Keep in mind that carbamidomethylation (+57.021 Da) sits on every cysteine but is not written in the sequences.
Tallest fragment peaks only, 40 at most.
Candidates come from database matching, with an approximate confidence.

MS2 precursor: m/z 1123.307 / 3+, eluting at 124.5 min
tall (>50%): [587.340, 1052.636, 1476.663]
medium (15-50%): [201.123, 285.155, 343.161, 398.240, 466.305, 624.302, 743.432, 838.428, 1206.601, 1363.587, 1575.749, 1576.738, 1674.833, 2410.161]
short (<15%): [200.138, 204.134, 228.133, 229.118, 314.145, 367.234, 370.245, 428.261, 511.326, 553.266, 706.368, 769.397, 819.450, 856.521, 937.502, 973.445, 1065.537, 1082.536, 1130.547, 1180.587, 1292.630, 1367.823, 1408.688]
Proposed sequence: GINIIIAGAGGAAHLPGM(ox)VASLTTLPVIGVPIETK
Probability: 60%
Assignments: y5 = 587.34, y10 = 1052.64, b3 = 285.16, b4 = 398.24, y7 = 743.43, internal PVIGV = 466.31, a4 = 370.25, y13 = 1367.82, y8 = 856.52, b5 = 511.33, internal PVIG = 367.23

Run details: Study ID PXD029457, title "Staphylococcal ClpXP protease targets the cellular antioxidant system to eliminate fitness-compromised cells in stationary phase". Sample from Staphylococcus aureus. Cleaved with trypsin. The instrument was Orbitrap Fusion Lumos.